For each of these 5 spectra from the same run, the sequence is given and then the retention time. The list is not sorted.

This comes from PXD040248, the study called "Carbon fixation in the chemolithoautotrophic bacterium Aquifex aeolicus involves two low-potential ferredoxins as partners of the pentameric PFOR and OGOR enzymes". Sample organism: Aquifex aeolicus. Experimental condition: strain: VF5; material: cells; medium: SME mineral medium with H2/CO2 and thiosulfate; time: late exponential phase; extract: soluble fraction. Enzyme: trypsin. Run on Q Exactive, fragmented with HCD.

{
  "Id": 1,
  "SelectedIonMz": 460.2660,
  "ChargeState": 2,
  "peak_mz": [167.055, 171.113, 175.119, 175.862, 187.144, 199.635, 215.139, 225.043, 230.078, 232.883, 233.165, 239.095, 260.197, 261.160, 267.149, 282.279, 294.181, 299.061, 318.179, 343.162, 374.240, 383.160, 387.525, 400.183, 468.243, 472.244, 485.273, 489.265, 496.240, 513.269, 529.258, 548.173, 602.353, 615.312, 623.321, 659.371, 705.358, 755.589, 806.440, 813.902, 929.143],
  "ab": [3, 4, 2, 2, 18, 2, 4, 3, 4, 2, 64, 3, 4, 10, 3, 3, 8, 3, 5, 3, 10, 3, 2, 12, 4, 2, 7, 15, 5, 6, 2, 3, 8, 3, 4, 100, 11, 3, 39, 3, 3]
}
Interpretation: LFGIDNIK (prob. 99%)
Fragment assignments:
| m/z | ion |
|---|---|
| 260.197 | y2 +IK |
| 374.240 | y3 +N |
| 489.265 | y4 +D |
| 602.353 | y5 +I |
| 659.371 | y6 +G |
| 806.440 | y7 +F |
| 261.160 | b2 +LF |
| 318.179 | b3 +G |
| 472.244 | y4-17 |
| 233.165 | a2 |
| 171.113 | int(GI) |
| 230.078 | int(DN) |
| 343.162 | int(IDN) |
| 400.183 | int(GIDN) |
RT: 102.8 min

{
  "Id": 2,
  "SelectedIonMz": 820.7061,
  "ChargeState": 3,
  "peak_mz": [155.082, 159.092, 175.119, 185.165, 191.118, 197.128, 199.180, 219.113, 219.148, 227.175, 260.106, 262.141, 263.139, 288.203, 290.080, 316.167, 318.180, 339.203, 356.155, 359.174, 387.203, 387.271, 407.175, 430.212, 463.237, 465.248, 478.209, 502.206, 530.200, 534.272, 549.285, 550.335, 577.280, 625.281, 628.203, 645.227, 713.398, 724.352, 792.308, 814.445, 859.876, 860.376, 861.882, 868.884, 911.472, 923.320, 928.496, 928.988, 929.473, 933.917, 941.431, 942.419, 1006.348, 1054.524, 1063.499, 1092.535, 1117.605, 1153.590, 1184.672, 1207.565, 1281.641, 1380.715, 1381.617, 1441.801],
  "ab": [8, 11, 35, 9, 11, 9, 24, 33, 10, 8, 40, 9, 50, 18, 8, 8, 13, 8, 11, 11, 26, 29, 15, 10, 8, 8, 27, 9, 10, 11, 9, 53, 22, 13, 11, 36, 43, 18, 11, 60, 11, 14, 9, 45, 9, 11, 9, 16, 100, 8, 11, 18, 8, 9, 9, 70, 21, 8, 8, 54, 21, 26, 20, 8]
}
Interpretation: FAVC(+57.02)VFPGSNC(+71.04)DYDTYYVIR (prob. 90%)
Fragment assignments:
| m/z | ion |
|---|---|
| 175.119 | y1 +R |
| 288.203 | y2 +I |
| 387.271 | y3 +V |
| 550.335 | y4 +Y |
| 713.398 | y5 +Y |
| 814.445 | y6 +T |
| 929.473 | y7 +D |
| 1092.535 | y8 +Y |
| 1207.565 | y9 +D |
| 1381.617 | y10 +C(+71.04) |
| 868.884 | y14^2+ |
| 942.419 | y15^2+ +F |
| 219.113 | b2 +FA |
| 318.180 | b3 +V |
| 478.209 | b4 +C(+57.02) |
| 577.280 | b5 +V |
| 724.352 | b6 +F |
| 859.876 | y14-18^2+ |
| 860.376 | y14-17^2+ |
| 191.118 | a2 |
| 549.285 | a5 |
| 155.082 | int(PG) |
| 260.106 | int(VC(+57.02)) |
| 263.139 | int(YV) |
| 290.080 | int(C(+71.04)D) |
| 356.155 | int(PGSN) |
| 359.174 | int(VC(+57.02)V) |
| 407.175 | int(C(+57.02)VF) |
| 430.212 | int(AVC(+57.02)V) |
| 530.200 | int(PGSNC(+71.04)) |
| 645.227 | int(PGSNC(+71.04)D) |
RT: 135.7 min

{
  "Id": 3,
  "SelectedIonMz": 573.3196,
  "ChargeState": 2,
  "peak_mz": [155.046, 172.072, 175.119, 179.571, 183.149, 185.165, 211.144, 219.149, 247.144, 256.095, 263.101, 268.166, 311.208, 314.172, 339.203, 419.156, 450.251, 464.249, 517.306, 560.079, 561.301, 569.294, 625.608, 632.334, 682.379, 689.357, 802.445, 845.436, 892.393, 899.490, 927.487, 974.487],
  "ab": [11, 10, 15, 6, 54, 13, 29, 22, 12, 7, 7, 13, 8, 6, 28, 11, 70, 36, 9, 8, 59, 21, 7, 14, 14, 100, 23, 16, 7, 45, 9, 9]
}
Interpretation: FVPLGAPTSTR (prob. 99%)
Fragment assignments:
| m/z | ion |
|---|---|
| 175.119 | y1 +R |
| 464.249 | y4 +TST |
| 561.301 | y5 +P |
| 632.334 | y6 +A |
| 689.357 | y7 +G |
| 802.445 | y8 +L |
| 899.490 | y9 +P |
| 450.251 | y9^2+ |
| 247.144 | b2 +FV |
| 682.379 | b7 |
| 219.149 | a2 |
| 183.149 | int(PL-28) |
| 211.144 | int(PL) |
| 268.166 | int(PLG) |
| 339.203 | int(PLGA) |
RT: 70.1 min

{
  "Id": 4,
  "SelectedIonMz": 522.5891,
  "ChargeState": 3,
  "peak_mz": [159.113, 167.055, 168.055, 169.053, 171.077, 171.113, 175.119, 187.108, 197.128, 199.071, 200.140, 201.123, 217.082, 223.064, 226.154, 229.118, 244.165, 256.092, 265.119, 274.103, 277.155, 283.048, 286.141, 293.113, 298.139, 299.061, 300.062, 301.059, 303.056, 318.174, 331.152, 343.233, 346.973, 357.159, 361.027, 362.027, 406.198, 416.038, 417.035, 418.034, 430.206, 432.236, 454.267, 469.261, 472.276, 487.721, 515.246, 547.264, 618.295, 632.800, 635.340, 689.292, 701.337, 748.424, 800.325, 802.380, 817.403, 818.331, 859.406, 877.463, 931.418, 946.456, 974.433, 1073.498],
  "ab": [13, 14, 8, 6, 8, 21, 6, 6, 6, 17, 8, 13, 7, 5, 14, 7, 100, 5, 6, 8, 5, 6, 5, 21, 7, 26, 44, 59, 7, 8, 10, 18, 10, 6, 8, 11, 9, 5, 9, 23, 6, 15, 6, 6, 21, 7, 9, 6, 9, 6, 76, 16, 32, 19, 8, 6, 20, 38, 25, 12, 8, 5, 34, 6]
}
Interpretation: AKEEGC(+71.04)EIYEVPK (prob. 90%)
Fragment assignments:
| m/z | ion |
|---|---|
| 244.165 | y2 +PK |
| 343.233 | y3 +V |
| 472.276 | y4 +E |
| 635.340 | y5 +Y |
| 318.174 | y5^2+ |
| 748.424 | y6 +I |
| 877.463 | y7 +E |
| 200.140 | b2 +AK |
| 515.246 | b5 +EEG |
| 689.292 | b6 +C(+71.04) |
| 818.331 | b7 +E |
| 931.418 | b8 +I |
| 226.154 | y2-18 |
| 454.267 | y4-18 |
| 800.325 | b7-18 |
| 406.198 | int(EIY) |
RT: 56.1 min

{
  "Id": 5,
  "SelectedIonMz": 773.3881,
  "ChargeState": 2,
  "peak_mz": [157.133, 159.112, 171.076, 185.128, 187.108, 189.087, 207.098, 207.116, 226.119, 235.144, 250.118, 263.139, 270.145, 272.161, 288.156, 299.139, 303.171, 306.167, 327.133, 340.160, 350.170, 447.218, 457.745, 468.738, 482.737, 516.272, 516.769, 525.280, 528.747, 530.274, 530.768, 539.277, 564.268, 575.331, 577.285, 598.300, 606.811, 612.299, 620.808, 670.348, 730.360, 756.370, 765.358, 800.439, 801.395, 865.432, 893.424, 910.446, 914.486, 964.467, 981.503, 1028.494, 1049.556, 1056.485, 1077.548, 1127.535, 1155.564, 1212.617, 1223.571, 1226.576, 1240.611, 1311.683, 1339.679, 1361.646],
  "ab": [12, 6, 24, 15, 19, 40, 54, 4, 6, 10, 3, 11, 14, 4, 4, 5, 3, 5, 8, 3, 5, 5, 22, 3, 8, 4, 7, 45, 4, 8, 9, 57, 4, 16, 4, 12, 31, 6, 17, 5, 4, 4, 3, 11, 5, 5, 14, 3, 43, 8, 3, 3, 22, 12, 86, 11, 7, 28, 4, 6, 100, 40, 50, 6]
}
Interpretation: LASFRPQNYYVST (prob. 99%)
Fragment assignments:
| m/z | ion |
|---|---|
| 207.098 | y2 +ST |
| 306.167 | y3 +V |
| 1361.646 | y11 |
| 185.128 | b2 +LA |
| 272.161 | b3 +S |
| 575.331 | b5 +FR |
| 800.439 | b7 +PQ |
| 914.486 | b8 +N |
| 457.745 | b8^2+ |
| 1077.548 | b9 +Y |
| 539.277 | b9^2+ |
| 1240.611 | b10 +Y |
| 620.808 | b10^2+ |
| 1339.679 | b11 +V |
| 670.348 | b11^2+ |
| 189.087 | y2-18 |
| 288.156 | y3-18 |
| 530.274 | b9-18^2+ |
| 530.768 | b9-17^2+ |
| 612.299 | b10-17^2+ |
| 157.133 | a2 |
| 1049.556 | a9 |
| 1212.617 | a10 |
| 1311.683 | a11 |
| 159.112 | int(VS-28) |
| 187.108 | int(VS) |
| 226.119 | int(PQ) |
| 235.144 | int(YV-28) |
| 263.139 | int(YV) |
| 299.139 | int(YY-28) |
| 327.133 | int(YY) |
| 340.160 | int(PQN) |
| 350.170 | int(YVS) |
| 765.358 | int(PQNYYV) |
RT: 97.4 min